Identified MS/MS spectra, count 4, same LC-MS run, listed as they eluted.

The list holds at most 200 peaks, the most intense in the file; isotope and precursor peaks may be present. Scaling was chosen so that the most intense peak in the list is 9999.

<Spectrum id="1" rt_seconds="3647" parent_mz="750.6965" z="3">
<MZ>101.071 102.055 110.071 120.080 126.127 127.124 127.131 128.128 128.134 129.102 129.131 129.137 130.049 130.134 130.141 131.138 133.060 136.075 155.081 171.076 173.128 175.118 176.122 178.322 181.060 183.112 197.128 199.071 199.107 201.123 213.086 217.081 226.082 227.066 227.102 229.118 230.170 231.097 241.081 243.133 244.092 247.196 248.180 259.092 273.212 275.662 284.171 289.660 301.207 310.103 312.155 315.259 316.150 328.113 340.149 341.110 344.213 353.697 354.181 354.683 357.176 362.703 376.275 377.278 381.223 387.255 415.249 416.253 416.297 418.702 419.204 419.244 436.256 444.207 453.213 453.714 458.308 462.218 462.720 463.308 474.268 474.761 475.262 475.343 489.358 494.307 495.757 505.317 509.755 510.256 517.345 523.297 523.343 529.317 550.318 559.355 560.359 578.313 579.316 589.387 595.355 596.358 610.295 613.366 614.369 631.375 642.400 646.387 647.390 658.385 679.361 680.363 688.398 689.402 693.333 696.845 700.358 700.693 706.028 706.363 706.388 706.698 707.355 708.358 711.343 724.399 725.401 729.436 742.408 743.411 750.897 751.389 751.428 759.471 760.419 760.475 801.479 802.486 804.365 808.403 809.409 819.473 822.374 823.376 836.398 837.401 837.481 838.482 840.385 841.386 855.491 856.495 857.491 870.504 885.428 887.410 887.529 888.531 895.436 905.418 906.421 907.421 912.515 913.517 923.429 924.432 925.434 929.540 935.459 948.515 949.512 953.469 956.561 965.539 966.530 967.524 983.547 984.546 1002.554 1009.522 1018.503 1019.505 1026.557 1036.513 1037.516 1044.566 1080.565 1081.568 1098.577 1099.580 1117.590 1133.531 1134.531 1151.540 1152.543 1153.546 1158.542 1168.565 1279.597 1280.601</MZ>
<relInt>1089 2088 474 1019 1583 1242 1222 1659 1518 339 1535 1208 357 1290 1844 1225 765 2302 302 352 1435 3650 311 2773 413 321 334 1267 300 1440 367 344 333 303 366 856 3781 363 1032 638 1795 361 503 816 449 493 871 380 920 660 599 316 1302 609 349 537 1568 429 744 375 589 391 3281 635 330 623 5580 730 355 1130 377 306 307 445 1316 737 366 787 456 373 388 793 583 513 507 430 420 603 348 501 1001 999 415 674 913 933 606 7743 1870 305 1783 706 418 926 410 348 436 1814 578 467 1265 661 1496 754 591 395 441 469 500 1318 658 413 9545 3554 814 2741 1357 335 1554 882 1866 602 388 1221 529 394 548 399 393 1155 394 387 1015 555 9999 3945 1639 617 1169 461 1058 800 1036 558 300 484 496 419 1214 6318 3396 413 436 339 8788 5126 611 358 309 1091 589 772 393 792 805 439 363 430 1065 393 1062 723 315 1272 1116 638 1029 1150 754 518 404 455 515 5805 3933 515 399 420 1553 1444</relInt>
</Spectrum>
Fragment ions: 376.275 y1 +K(tmt) | 523.343 y2 +F | 344.213 b1 +(tmt)-N | 415.249 b2 +A | 578.313 b3 +Y | 707.355 b4 +E | 836.398 b5 +E | 923.429 b6 +S | 1036.513 b7 +L | 905.418 b6-18 | 1018.503 b7-18 | 387.255 a2 | 550.318 a3 | 679.361 a4 | 808.403 a5 | 895.436 a6 | 173.128 internal-SL-28 | 183.112 internal-SL-18 | 199.071 internal-ES-18 | 201.123 internal-SL | 217.081 internal-ES | 231.097 internal-EE-28 | 241.081 internal-EE-18 | 243.133 internal-LE | 259.092 internal-EE | 102.055 imm. E | 110.071 imm. H | 120.080 imm. F | 136.075 imm. Y | 230.170 tag ion | 126.127 reporter | 127.124 reporter | 127.131 reporter | 128.128 reporter | 128.134 reporter | 129.131 reporter | 129.137 reporter | 130.134 reporter | 130.141 reporter | 131.138 reporter | 377.278 y1 13C | 416.253 b2 13C | 579.316 b3 13C | 680.363 a4 13C | 708.358 b4 13C | 809.409 a5 13C | 837.401 b5 13C | 906.421 b6-18 13C | 907.421 b6-18 13C2 | 924.432 b6 13C | 925.434 b6 13C2 | 1019.505 b7-18 13C | 1037.516 b7 13C
Assignment: (tmt)-NAYEESLEHLET(ph)FK(tmt) selected as M+2 (confidence 0.99)
Formula: C92[13C]8H153N20[15N]2O34P

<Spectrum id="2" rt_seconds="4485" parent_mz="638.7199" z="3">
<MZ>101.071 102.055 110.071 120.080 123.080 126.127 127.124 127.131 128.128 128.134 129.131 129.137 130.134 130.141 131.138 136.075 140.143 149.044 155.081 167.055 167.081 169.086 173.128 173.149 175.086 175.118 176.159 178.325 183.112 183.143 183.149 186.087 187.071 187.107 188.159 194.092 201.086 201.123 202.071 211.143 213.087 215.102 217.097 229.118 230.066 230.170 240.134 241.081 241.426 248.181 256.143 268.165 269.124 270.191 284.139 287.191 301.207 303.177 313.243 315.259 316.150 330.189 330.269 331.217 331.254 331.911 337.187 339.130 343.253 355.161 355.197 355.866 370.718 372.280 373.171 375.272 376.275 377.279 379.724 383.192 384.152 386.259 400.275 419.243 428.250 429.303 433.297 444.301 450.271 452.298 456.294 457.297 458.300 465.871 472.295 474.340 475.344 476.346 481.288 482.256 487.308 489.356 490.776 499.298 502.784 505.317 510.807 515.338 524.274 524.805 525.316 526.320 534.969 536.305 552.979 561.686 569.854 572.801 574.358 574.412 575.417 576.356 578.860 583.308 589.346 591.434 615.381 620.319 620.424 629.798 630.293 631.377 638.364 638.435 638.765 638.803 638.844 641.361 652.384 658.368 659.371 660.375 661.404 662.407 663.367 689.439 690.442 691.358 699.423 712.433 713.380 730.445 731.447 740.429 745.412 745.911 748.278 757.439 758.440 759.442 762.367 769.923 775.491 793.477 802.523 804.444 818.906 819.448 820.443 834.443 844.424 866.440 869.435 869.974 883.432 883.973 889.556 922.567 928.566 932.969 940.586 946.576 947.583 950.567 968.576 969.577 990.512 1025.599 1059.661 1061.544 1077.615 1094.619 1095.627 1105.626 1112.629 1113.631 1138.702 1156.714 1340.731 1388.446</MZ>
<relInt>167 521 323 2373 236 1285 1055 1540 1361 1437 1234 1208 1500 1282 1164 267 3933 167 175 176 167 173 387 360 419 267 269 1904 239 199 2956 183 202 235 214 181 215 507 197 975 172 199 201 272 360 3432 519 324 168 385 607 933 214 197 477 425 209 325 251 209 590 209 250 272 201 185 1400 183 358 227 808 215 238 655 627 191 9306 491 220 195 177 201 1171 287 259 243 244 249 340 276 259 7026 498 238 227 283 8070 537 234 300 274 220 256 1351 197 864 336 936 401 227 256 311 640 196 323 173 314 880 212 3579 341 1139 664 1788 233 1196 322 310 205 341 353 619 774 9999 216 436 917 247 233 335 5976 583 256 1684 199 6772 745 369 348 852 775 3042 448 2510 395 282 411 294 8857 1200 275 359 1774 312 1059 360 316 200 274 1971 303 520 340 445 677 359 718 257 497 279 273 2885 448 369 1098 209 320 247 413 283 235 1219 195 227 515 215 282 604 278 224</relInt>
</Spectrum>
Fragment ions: 376.275 y1 +K(tmt) | 475.344 y2 +V | 574.412 y3 +V | 689.439 y4 +D | 802.523 y5 +L | 889.556 y6 +S | 946.576 y7 +G | 1059.661 y8 +I | 1156.714 y9 +P | 578.860 y9^2 | 287.191 b1 +(tmt)-G | 400.275 b2 +I | 457.297 b3 +G | 659.371 b4 +W(ox) | 758.440 b5 +V | 968.576 b7 +PI | 1025.599 b8 +G | 1112.629 b9 +S | 1340.731 b11 +LD | 928.566 y7-18 | 1138.702 y9-18 | 569.854 y9-18^2 | 641.361 b4-18 | 740.429 b5-18 | 950.567 b7-18 | 1094.619 b9-18 | 372.280 a2 | 429.303 a3 | 631.377 a4 | 730.445 a5 | 940.586 a7 | 173.128 internal-SL-28 | 183.112 internal-SL-18 | 183.149 internal-PI-28 | 187.107 internal-DV-28 | 201.123 internal-SL | 211.143 internal-PI | 215.102 internal-DV | 229.118 internal-LD | 268.165 internal-PIG | 316.150 internal-SLD | 355.197 internal-PIGS | 373.171 internal-GSLD | 583.308 internal-PIGSLD | 230.170 tag ion | 126.127 reporter | 127.124 reporter | 127.131 reporter | 128.128 reporter | 128.134 reporter | 129.131 reporter | 129.137 reporter | 130.134 reporter | 130.141 reporter | 131.138 reporter | 377.279 y1 13C | 458.300 b3 13C | 476.346 y2 13C | 575.417 y3 13C | 660.375 b4 13C | 690.442 y4 13C | 731.447 a5 13C | 759.442 b5 13C | 947.583 y7 13C | 969.577 b7 13C | 1095.627 b9-18 13C | 1113.631 b9 13C
Assignment: (tmt)-GIGW(ox)VPIGSLDVVK(tmt) (confidence 0.90)
Formula: C84[13C]8H150N18[15N]2O23

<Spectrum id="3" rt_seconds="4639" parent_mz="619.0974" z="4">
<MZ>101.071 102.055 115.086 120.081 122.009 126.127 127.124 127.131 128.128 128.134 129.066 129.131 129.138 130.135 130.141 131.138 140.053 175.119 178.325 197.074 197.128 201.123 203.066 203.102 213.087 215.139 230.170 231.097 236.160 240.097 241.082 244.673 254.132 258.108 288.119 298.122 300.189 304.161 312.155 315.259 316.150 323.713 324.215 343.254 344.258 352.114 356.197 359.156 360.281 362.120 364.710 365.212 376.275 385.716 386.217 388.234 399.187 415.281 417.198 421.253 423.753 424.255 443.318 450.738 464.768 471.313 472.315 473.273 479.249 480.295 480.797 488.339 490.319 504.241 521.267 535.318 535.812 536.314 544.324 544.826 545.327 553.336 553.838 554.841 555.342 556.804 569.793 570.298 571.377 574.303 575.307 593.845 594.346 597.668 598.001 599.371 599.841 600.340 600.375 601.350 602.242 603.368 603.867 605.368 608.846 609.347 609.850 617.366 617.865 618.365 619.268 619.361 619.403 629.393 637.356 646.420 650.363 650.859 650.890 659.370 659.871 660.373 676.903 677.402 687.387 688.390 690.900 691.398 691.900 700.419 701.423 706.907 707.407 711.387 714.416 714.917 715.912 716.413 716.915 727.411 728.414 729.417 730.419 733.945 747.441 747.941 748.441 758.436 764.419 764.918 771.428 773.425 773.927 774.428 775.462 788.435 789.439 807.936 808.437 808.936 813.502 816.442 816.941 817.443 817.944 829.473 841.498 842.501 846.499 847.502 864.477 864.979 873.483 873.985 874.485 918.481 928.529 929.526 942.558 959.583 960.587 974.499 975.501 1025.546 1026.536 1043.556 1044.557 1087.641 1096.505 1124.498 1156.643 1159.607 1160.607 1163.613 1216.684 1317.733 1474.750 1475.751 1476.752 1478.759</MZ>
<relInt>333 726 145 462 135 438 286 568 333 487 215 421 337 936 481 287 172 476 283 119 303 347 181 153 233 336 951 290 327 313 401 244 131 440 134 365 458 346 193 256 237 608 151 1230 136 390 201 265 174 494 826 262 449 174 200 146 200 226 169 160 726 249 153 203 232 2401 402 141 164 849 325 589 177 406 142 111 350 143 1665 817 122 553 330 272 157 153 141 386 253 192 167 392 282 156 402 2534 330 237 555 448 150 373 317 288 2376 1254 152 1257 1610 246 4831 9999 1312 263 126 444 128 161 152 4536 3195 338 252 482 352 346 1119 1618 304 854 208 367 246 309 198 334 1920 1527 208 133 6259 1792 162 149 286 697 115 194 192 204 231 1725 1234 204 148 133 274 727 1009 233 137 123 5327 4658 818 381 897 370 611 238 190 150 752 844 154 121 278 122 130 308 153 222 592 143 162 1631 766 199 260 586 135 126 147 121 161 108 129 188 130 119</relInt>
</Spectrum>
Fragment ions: 175.119 y1 +R | 646.420 y4 +GGK(tmt) | 323.713 y4^2 | 775.462 y5 +E | 388.234 y5^2 | 846.499 y6 +A | 423.753 y6^2 | 959.583 y7 +I | 480.295 y7^2 | 1087.641 y8 +Q | 544.324 y8^2 | 1216.684 y9 +E | 608.846 y9^2 | 1317.733 y10 +T | 659.370 y10^2 | 715.912 y11^2 +L | 773.425 y12^2 +D | 816.941 y13^2 +S | 873.483 y14^2 +I | 343.254 b1 +(tmt)-L | 471.313 b2 +Q | 599.371 b3 +Q | 728.414 b4 +E | 841.498 b5 +I | 928.529 b6 +S | 1043.556 b7 +D | 1156.643 b8 +L | 629.393 y4-17 | 758.436 y5-17 | 829.473 y6-17 | 942.558 y7-17 | 535.318 y8-18^2 | 535.812 y8-17^2 | 599.841 y9-18^2 | 650.363 y10-18^2 | 650.859 y10-17^2 | 706.907 y11-18^2 | 764.419 y12-18^2 | 764.918 y12-17^2 | 807.936 y13-18^2 | 864.477 y14-18^2 | 711.387 b4-17 | 1025.546 b7-18 | 1026.536 b7-17 | 315.259 a1 | 443.318 a2 | 571.377 a3 | 700.419 a4 | 813.502 a5 | 197.128 internal-LT-18 | 201.123 internal-IS | 203.066 internal-SD | 203.102 internal-TE-28 | 213.087 internal-TE-18 | 215.139 internal-LT | 231.097 internal-TE | 240.097 internal-QE-18 | 258.108 internal-QE | 316.150 internal-ISD | 359.156 internal-TEQ | 417.198 internal-SDLT | 601.350 internal-EGGK(tmt) | 101.071 imm. Q | 102.055 imm. E | 230.170 tag ion | 126.127 reporter | 127.124 reporter | 127.131 reporter | 128.128 reporter | 128.134 reporter | 129.131 reporter | 129.138 reporter | 130.135 reporter | 130.141 reporter | 131.138 reporter | 324.215 y4^2 13C | 344.258 b1 13C | 424.255 y6^2 13C | 472.315 b2 13C | 480.797 y7^2 13C | 536.314 y8-17^2 13C | 544.826 y8^2 13C | 545.327 y8^2 13C2 | 600.340 y9-18^2 13C | 600.375 b3 13C | 609.347 y9^2 13C | 609.850 y9^2 13C2 | 659.871 y10^2 13C | 660.373 y10^2 13C2 | 701.423 a4 13C | 707.407 y11-18^2 13C | 716.413 y11^2 13C | 716.915 y11^2 13C2 | 729.417 b4 13C | 730.419 b4 13C2 | 773.927 y12^2 13C | 774.428 y12^2 13C2 | 808.437 y13-18^2 13C | 808.936 y13-18^2 13C2 | 817.443 y13^2 13C | 817.944 y13^2 13C2 | 842.501 b5 13C | 847.502 y6 13C | 864.979 y14-18^2 13C | 873.985 y14^2 13C | 874.485 y14^2 13C2 | 929.526 b6 13C | 960.587 y7 13C | 1044.557 b7 13C
Assignment: (tmt)-LQQEISDLTEQIAEGGK(tmt)R (confidence 0.99)
Formula: C100[13C]8H183N27[15N]2O36

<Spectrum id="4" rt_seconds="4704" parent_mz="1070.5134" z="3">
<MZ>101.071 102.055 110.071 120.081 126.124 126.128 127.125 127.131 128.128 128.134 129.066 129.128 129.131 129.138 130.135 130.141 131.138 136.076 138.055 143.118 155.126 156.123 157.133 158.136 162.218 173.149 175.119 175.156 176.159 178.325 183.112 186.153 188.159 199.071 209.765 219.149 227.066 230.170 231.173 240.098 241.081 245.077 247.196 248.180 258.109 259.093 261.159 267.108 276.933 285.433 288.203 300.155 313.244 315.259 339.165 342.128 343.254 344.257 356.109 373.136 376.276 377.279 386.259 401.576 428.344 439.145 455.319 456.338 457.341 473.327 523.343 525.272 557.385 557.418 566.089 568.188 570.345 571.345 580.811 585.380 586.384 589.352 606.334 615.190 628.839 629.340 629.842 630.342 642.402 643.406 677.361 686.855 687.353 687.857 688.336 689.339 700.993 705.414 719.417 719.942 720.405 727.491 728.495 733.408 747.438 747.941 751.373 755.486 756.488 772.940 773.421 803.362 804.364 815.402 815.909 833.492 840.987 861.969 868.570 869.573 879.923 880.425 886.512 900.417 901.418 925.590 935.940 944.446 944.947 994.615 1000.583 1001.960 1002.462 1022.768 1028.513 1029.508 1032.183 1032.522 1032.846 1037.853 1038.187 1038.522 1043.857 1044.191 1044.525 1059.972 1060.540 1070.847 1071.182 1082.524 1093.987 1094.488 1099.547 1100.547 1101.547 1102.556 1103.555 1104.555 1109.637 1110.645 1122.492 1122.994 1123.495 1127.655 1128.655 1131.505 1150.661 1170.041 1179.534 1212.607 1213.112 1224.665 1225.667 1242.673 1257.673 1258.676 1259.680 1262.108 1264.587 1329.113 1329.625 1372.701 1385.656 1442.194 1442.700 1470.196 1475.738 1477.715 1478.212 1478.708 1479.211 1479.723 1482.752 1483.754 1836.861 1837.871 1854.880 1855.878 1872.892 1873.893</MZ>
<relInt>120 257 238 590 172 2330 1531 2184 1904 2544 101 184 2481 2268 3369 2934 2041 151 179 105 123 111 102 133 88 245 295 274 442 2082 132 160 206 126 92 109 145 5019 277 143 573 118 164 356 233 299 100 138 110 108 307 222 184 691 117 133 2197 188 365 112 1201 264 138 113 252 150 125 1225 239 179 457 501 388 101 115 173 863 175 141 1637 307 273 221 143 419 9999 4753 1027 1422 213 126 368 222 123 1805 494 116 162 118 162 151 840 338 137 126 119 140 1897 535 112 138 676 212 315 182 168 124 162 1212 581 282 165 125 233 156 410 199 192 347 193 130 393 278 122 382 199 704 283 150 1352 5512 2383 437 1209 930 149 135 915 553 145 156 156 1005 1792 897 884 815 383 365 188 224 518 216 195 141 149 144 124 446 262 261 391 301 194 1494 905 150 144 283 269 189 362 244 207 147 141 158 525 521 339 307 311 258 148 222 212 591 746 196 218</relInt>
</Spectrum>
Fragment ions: 376.276 y1 +K(tmt) | 525.272 y2 +C(mmts) | 688.336 y3 +Y | 803.362 y4 +D | 580.811 y5^2 +K(tmt) | 1257.673 y6 +P | 629.340 y6^2 | 1372.701 y7 +D | 686.855 y7^2 | 751.373 y8^2 +E | 815.402 y9^2 +Q | 879.923 y10^2 +E | 944.446 y11^2 +E | 1001.960 y12^2 +D | 343.254 b1 +(tmt)-L | 456.338 b2 +L | 585.380 b3 +Q(deam) | 642.402 b4 +G | 755.486 b5 +L | 868.570 b6 +L | 925.590 b7 +G | 935.940 y11-17^2 | 1093.987 y14-98^2 | 1122.492 y15-98^2 | 994.615 b8-98 | 1109.637 b9-98 | 1224.665 b10-98 | 1482.752 b12-98 | 1854.880 b15-98 | 1212.607 b18-98^2 | 315.259 a1 | 428.344 a2 | 557.385 a3 | 727.491 a5 | 1037.853 p-98^3 | 227.066 internal-DE-18 | 240.098 internal-EQ-18 | 241.081 internal-EE-18 | 245.077 internal-DE | 258.109 internal-EQ | 259.093 internal-EE | 300.155 internal-LQ(deam)G | 342.128 internal-EDP | 373.136 internal-QED | 455.319 internal-PK(tmt) | 570.345 internal-DPK(tmt) | 733.408 internal-PK(tmt)DY | 101.071 imm. Q | 102.055 imm. E | 136.076 imm. Y | 230.170 tag ion | 126.124 reporter | 126.128 reporter | 127.125 reporter | 127.131 reporter | 128.128 reporter | 128.134 reporter | 129.128 reporter | 129.131 reporter | 129.138 reporter | 130.135 reporter | 130.141 reporter | 131.138 reporter | 231.173 tag ion 13C | 344.257 b1 13C | 377.279 y1 13C | 457.341 b2 13C | 571.345 internal-DPK(tmt) 13C | 586.384 b3 13C | 629.842 y6^2 13C | 630.342 y6^2 13C2 | 643.406 b4 13C | 687.353 y7^2 13C | 687.857 y7^2 13C2 | 689.339 y3 13C | 728.495 a5 13C | 756.488 b5 13C | 804.364 y4 13C | 815.909 y9^2 13C | 869.573 b6 13C | 880.425 y10^2 13C | 944.947 y11^2 13C | 1002.462 y12^2 13C | 1094.488 y14-98^2 13C | 1110.645 b9-98 13C | 1122.994 y15-98^2 13C | 1123.495 y15-98^2 13C2 | 1213.112 b18-98^2 13C | 1225.667 b10-98 13C | 1258.676 y6 13C | 1259.680 y6 13C2 | 1483.754 b12-98 13C | 1855.878 b15-98 13C
Assignment: (tmt)-LLQ(deam)GLLGS(ph)DDEEQEDPK(tmt)DYC(mmts)K(tmt) (confidence 0.90)
Formula: C126[13C]12H221N27[15N]3O50PS2

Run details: Sample organism: Mus musculus. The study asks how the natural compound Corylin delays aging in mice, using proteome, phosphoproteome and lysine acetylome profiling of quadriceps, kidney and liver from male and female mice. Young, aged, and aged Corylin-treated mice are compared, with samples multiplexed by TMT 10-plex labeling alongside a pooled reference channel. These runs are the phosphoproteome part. Sample conditions: strain: C57BL/6J; material: quadriceps muscle; extract: TiO2 phosphopeptide enrichment (acetyl-lysine flow-through); sex: female; mixed groups: young, aged, aged + Corylin, pooled reference. Enzyme used for proteolysis: trypsin. Acquired on Orbitrap Fusion Lumos.